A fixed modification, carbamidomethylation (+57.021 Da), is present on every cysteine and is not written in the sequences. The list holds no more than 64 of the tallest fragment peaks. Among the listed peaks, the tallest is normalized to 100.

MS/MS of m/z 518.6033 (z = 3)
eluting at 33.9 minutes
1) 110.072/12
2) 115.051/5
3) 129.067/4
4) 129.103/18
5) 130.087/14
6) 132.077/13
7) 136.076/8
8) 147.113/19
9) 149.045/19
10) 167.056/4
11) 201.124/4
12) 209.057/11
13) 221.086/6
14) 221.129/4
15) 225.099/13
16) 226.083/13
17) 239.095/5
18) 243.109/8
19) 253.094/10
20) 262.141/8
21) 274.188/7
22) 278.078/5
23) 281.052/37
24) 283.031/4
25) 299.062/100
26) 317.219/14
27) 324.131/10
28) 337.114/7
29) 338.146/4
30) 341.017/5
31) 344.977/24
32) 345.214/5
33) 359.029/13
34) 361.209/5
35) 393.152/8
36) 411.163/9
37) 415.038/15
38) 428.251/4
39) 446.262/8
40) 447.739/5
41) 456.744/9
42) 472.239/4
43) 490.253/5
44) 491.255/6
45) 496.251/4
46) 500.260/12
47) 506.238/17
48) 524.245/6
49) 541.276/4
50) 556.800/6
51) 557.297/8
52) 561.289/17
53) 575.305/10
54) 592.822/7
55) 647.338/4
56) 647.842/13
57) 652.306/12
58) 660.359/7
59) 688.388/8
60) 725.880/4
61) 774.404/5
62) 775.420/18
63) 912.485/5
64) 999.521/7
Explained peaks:
- 110.07: H immonium
- 129.10: y1-H2O
- 130.09: y1-NH3
- 147.11: y1
- 225.10: b2-H2O
- 226.08: b2-NH3
- 243.11: b2
- 317.22: y3
- 428.25: y4-H2O
- 446.26: y4
- 447.74: y8-H2O²⁺
- 456.74: y8²⁺
- 490.25: b9²⁺
- 491.26: y9-H2O²⁺
- 500.26: y9²⁺
- 556.80: y10²⁺
- 557.30: y5-H2O
- 575.31: y5
- 647.84: y12-NH3²⁺
- 688.39: y6
- 775.42: y7
- 912.49: y8
- 999.52: y9
Candidates, best first:
1. NQQALSHSIEEGLK [0.99]
Molecular formula: C65H108N20O24 | Monoisotopic mass: 1552.7845 Da | Precursor error: +2.3 ppm | Matched intensity: 34% | Source protein: E3 ubiquitin-protein ligase RING2 (RNF2, Q99496) | Protein positions: 136-149 | Protein's organism: Homo sapiens | Residues whose order the peaks leave open: N1-Q2, Q3-A4, G12-L13

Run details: Derived from Homo sapiens. Frag. method: HCD.